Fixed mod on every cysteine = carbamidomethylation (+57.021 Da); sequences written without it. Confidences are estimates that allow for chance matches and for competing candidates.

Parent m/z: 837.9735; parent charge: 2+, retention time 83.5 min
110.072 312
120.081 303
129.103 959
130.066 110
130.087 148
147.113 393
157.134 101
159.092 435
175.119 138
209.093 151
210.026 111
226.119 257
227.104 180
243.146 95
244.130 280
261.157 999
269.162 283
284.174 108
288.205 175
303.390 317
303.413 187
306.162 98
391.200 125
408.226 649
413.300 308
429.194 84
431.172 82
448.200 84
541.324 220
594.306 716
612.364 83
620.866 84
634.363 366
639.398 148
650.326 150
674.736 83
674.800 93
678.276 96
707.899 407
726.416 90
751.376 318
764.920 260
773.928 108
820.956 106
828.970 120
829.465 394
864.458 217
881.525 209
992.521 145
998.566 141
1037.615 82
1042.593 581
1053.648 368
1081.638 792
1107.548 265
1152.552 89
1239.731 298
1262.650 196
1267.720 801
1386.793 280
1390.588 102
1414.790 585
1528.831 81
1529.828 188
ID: KKRPELETVWFNK, confident, 99%
Mods: none; Formula: C78H123N21O20; Precursor mass error: +4.2 ppm; Bonds covered: 8 of 12; Protein's organism: Drosophila melanogaster; Neutral mass: 1673.932 Da; Residues whose order the peaks leave open: K2-R3, P4-E5, L6-E7, T8-V9
Peaks accounted for: 261.157 y2+, 129.103 y1-H2O+, 1267.720 b10+, 1081.638 b9+, 594.306 y4+, 408.226 y3+, 1414.790 b11+, 159.092 Imm-W, 707.899 b11++, 829.465 precursor-NH3++, 147.113 y1+, 1053.648 a9+, 634.363 b10++, 413.300 b3+, 120.081 Imm-F, 1239.731 a10+, 1386.793 a11+, 244.130 y2-NH3+, 764.920 b12++, 541.324 b9++, 881.525 b7+, 1262.650 y10+, 1529.828 y12-NH3+, 227.104 internal-PE, 209.093 internal-PE-H2O, 130.087 y1-NH3+, 639.398 b5+, 391.200 y3-NH3+, 828.970 precursor-H2O++, 773.928 y12++, 243.146 y2-H2O+, 448.200 internal-WFN, 1528.831 b12+

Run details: The sample analysed here came from Drosophila melanogaster. The digest was prepared with trypsin. Tandem mass spectra were obtained by HCD.